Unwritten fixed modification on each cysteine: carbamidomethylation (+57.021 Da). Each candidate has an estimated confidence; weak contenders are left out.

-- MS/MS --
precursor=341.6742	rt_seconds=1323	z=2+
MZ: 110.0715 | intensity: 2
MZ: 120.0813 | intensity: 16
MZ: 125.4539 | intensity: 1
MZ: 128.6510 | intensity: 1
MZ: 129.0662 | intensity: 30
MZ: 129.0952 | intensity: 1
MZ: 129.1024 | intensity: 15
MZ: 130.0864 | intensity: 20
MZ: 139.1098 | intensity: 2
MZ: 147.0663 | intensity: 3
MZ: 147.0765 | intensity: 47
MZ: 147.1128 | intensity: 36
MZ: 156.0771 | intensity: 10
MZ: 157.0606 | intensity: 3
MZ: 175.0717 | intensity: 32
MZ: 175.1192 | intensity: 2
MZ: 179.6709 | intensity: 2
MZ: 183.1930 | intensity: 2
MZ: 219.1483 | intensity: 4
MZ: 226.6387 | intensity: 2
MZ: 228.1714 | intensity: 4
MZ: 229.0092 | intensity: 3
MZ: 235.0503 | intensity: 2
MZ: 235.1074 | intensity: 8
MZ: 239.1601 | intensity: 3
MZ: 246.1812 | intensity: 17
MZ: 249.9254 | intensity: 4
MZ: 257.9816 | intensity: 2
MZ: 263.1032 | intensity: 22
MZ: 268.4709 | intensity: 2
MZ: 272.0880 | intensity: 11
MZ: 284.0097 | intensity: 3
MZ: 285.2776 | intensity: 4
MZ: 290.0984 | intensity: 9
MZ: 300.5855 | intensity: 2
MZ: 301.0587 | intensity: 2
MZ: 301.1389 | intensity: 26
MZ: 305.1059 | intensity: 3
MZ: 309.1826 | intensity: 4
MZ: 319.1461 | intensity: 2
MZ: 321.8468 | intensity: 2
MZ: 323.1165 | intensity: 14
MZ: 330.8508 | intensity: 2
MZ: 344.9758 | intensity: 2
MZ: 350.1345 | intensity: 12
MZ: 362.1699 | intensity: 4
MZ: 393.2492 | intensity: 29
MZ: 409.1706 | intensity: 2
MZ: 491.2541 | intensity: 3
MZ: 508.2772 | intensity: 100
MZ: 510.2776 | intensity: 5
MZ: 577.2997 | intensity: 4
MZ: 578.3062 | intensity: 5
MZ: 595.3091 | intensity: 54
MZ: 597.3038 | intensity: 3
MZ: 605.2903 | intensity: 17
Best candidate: SSDFVK, confident, 99%
Modifications: none; Calculated mass: 681.3334 Da; Mass error: +0.7 ppm; Intensity explained: 72%; Cleavages seen: 5 of 5; Order taken from the database: none
Fragment ions: {"147.1128": "y1", "246.1812": "y2", "393.2492": "y3", "508.2772": "y4", "595.3091": "y5", "175.0717": "b2", "290.0984": "b3", "129.1024": "y1-H2O", "130.0864": "y1-NH3", "228.1714": "y2-H2O", "491.2541": "y4-NH3", "577.2997": "y5-H2O", "157.0606": "b2-H2O", "272.0880": "b3-H2O", "147.0765": "a2", "235.1074": "int DF-CO", "263.1032": "int DF", "350.1345": "int SDF", "362.1699": "int DFV", "120.0813": "imm. F"}

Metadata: This one is from Homo sapiens. Which fragmentation method? HCD.